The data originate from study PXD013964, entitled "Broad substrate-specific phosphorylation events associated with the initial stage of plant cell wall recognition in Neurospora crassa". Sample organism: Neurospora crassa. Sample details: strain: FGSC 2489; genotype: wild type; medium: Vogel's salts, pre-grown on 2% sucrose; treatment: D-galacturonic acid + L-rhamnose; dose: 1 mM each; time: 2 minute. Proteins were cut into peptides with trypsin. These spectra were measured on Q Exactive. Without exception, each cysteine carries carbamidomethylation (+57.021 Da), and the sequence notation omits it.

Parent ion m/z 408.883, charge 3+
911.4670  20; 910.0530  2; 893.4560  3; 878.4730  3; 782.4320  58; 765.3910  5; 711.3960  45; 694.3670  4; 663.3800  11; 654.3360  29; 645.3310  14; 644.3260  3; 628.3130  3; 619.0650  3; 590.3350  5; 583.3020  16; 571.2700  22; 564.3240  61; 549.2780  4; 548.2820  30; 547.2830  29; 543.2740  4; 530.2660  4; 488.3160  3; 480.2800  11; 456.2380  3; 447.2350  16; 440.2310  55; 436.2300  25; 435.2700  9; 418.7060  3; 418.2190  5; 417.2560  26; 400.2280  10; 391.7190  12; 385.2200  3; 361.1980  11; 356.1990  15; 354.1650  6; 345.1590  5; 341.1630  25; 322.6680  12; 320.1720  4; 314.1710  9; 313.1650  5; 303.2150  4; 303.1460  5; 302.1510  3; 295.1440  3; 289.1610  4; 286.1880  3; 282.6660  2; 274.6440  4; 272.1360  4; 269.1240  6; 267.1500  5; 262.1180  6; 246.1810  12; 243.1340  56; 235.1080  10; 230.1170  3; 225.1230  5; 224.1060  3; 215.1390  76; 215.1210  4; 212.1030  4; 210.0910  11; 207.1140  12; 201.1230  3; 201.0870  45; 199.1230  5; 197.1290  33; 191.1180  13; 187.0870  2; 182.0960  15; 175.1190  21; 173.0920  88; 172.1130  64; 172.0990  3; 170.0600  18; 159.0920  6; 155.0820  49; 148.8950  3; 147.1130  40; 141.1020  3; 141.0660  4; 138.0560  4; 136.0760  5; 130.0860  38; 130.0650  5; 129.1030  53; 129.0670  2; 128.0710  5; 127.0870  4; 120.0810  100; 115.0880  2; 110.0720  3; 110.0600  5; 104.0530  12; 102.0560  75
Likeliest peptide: AELEAFFNRK
Confidence: confident
Calculated mass: 1223.6299 Da | Explained intensity: 45% | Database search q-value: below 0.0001 | Precursor neutral mass: 1223.627 Da | Order not fixed by the main ion series: A1-E2
Peak assignments:
102.0560	E immonium
120.0810	F immonium
129.1030	y1-H2O
130.0860	y1-NH3
147.1130	y1
173.0920	a2
201.0870	b2
282.6660	y4 2+
286.1880	y2-NH3
303.2150	y2
314.1710	b3
356.1990	y5 2+
391.7190	y6 2+
400.2280	y3-NH3
417.2560	y3
418.2190	int(FNR)
447.2350	y7-H2O 2+
456.2380	y7 2+
564.3240	y4
694.3670	y5-NH3
711.3960	y5
782.4320	y6
893.4560	y7-H2O
911.4670	y7